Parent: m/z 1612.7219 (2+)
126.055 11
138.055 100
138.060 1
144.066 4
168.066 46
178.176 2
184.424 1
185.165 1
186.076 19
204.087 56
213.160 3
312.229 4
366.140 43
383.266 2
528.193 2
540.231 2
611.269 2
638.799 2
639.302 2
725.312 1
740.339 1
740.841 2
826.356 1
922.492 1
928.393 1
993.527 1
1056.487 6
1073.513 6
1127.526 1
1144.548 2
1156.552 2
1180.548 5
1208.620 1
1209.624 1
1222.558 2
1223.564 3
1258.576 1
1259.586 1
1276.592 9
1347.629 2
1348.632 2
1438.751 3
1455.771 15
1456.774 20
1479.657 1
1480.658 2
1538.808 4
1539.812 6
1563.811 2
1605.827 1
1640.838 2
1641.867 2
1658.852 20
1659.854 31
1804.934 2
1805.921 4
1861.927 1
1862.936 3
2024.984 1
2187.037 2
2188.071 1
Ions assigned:
1073.513	y10
1144.548	y11
213.160	b2
312.229	b3
383.266	b4
922.492	b9
993.527	b10
1208.620	b12
1056.487	y10-NH3
1127.526	y11-NH3
185.165	a2
138.055	HexNAc fragment oxonium
144.066	HexNAc fragment oxonium
168.066	HexNAc-2H2O oxonium
186.076	HexNAc-H2O oxonium
204.087	HexNAc oxonium
366.140	HexHexNAc oxonium
528.193	Hex2HexNAc oxonium
1455.771	Y0
1658.852	Y1
1861.927	Y2
540.231	internal PPSEE
611.269	internal PPSEEA
1209.624	b12 iso1
1456.774	Y0 iso1
1659.854	Y1 iso1
1862.936	Y2 iso1
Proposed peptides:
#1 VLVAPPSEEANTTK carrying about 1769 Da of N-glycan of unsettled composition	90%

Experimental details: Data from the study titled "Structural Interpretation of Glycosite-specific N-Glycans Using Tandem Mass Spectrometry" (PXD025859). Conditions of this sample: organism: Mus musculus; material: brain; treatment: sialidase. Proteolysis: trypsin. MS instrument: Orbitrap Fusion Lumos | fragmentation: HCD.